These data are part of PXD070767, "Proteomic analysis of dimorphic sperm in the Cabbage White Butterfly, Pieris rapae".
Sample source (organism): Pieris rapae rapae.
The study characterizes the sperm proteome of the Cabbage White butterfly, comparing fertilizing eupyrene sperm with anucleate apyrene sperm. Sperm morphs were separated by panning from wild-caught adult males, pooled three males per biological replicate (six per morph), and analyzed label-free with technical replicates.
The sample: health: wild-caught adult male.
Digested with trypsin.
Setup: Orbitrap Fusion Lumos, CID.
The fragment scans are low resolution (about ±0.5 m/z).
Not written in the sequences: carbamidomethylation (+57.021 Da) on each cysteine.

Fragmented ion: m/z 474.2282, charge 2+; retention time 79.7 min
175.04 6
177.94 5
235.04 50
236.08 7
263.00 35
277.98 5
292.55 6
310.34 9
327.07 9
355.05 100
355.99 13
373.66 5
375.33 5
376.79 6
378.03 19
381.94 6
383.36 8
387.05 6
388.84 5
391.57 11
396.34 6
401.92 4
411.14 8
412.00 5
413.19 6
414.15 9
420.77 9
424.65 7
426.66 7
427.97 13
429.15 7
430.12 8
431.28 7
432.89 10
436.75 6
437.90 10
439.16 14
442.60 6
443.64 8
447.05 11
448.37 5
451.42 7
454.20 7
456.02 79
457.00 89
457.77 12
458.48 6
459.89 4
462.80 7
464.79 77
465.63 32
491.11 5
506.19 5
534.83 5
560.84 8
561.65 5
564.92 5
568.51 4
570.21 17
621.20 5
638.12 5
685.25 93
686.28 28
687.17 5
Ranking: {"DFDIFYK": "leaning, 80%", "none of these": "doubtful, 20%"}
Marked peaks:
235.04 → a2+
263.00 → b2+
378.03 → b3+
439.16 → y3-H2O+
457.00 → y3+
464.79 → prec-H2O++
491.11 → b4+
570.21 → y4+
638.12 → b5+
685.25 → y5+
686.28 → y5+ isotope